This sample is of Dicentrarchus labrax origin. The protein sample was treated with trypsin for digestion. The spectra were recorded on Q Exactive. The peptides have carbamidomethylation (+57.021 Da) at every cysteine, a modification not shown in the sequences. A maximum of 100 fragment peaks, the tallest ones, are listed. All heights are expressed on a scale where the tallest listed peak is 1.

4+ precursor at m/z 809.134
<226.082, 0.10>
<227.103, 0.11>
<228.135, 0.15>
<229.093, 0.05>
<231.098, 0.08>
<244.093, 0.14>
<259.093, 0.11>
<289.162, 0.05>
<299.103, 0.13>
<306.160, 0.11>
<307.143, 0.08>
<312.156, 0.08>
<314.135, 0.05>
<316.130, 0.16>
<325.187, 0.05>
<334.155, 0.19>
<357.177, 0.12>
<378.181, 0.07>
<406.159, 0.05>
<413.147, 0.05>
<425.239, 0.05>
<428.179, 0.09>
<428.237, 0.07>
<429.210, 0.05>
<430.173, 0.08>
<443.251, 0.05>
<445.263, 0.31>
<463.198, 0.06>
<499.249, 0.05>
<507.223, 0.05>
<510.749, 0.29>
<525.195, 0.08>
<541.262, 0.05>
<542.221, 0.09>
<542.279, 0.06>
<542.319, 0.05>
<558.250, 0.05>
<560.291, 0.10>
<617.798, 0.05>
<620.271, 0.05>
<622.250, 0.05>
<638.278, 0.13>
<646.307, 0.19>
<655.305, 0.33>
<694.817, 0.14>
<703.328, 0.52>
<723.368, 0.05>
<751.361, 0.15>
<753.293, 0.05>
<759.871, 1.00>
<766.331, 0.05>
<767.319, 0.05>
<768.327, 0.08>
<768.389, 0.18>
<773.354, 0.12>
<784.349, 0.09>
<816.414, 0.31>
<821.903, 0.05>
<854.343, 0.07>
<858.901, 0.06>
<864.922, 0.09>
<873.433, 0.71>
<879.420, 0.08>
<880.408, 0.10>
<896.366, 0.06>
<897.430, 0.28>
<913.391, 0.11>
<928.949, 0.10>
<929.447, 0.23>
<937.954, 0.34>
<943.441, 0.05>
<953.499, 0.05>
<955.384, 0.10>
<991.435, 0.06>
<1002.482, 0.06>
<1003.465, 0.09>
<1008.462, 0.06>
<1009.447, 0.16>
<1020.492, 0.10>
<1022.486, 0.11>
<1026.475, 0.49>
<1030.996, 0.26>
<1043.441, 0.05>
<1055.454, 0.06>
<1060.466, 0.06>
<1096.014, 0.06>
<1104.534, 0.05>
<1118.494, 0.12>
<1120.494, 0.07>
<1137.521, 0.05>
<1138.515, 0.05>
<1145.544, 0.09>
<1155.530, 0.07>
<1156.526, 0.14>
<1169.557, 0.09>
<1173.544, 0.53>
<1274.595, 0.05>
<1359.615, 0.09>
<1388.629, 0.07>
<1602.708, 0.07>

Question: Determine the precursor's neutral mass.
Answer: Mass (neutral) 3232.507 Da, computed as (m/z − 1.00728) × 4.

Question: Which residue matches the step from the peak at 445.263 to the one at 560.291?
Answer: With a residue mass of 115.027, aspartate (D) matches the gap of 115.028.

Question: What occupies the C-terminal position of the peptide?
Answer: Arginine, written R.

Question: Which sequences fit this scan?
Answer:
1. LPESNNLEEFWENLLNGVDMVTEDNRR - 0.90
2. PLESNNLEEFWENLLNGVDMVTEDNRR - 0.10
The order of two neighbouring residues is in doubt.

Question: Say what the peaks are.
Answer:
m/z 759.871: y13(2+)
m/z 873.433: y15(2+)
m/z 1173.544: b10
m/z 703.328: y12(2+)
m/z 1026.475: b9
m/z 937.954: y16(2+)
m/z 655.305: b6
m/z 445.263: y3
m/z 816.414: y14(2+)
m/z 510.749: y8(2+)
m/z 897.430: b8
m/z 1030.996: y17(2+)
m/z 929.447: y16-NH3(2+)
m/z 334.155: int(FW)
m/z 646.307: y11(2+)
m/z 768.389: b7
m/z 316.130: int(WE)
m/z 1009.447: b9-NH3
m/z 228.135: int(NL)
m/z 751.361: b7-NH3
m/z 1156.526: b10-NH3
m/z 244.093: int(EN)
m/z 694.817: y12-NH3(2+)
m/z 638.278: b6-NH3
m/z 773.354: y6-NH3
m/z 357.177: int(NLE)
m/z 1118.494: y9-NH3
m/z 306.160: int(FW-CO)
m/z 259.093: int(EE)
m/z 227.103: int(PE)
m/z 1022.486: y17-NH3(2+)
m/z 226.082: int(EN-H2O)
m/z 1020.492: y8
m/z 880.408: b8-NH3
m/z 560.291: y4
m/z 928.949: y16-H2O(2+)
m/z 864.922: y15-NH3(2+)
m/z 542.221: int(PESNN)
m/z 428.179: int(PESN)
m/z 1145.544: a10
m/z 1359.615: b11
m/z 1003.465: y8-NH3
m/z 231.098: int(TE)
m/z 879.420: b8-H2O
m/z 430.173: int(WEN)
m/z 1602.708: b13
m/z 1155.530: b10-H2O
m/z 428.237: y3-NH3
m/z 1388.629: y12-NH3
m/z 463.198: int(EFW)
m/z 1002.482: y8-H2O
m/z 1008.462: y25(3+)
m/z 542.279: y4-H2O
m/z 1096.014: y18-NH3(2+)
m/z 541.262: b5
m/z 406.159: int(EEF)
m/z 314.135: int(PES)
m/z 429.210: int(SNNL)
m/z 1104.534: y18(2+)
m/z 229.093: int(NN)
m/z 617.798: y10(2+)

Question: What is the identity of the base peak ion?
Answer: m/z 759.871 = y13(2+); the last 13 residues (LNGVDMVTEDNRR), charge 2+.